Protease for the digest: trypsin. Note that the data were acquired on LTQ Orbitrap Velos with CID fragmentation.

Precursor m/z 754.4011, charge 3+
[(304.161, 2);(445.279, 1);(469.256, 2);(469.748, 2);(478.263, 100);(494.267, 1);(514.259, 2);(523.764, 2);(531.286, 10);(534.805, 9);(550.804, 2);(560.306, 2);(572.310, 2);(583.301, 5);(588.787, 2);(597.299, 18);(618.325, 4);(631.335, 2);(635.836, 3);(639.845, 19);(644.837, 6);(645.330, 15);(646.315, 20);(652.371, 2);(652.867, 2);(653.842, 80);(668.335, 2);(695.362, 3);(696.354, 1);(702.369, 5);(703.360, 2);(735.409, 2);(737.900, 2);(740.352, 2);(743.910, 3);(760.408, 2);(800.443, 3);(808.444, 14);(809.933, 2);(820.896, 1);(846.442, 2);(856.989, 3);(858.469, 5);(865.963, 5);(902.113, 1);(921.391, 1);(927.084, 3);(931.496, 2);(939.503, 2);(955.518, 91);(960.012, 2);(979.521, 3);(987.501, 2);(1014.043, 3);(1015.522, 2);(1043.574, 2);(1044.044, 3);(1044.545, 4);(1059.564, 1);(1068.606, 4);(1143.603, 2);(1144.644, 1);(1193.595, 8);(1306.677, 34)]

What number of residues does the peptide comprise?
The peptide has 19 residues.

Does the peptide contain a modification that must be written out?
No reportable modification.

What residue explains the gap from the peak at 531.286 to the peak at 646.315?
Peak-to-peak difference 115.029; matches aspartate (D), residue mass 115.027.

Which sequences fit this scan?
YANEALLRDFLPVLDNLER
Posterior probability: 0.99

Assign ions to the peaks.
304.161: y2
469.256: y8-H2O(2+)
469.748: y8-NH3(2+)
478.263: y8(2+)
514.259: y4-NH3
523.764: b9(2+)
531.286: y4
534.805: y9(2+)
588.787: b10-NH3(2+)
597.299: b10(2+)
644.837: b11-H2O(2+)
645.330: b11-NH3(2+)
646.315: y5
653.842: b11(2+)
702.369: b12(2+)
743.910: y12(2+)
800.443: y13(2+)
808.444: b14(2+)
856.989: y14(2+)
858.469: y7
865.963: b15(2+)
931.496: b8
955.518: y8
979.521: b17(2+)
1014.043: y17(2+)
1044.044: b18(2+)
1044.545: b18(2+) 13C
1068.606: y9
1193.595: b10
1306.677: b11

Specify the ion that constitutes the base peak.
m/z 478.263 is assigned as y8(2+), that is, the last 8 residues (PVLDNLER), charge 2+.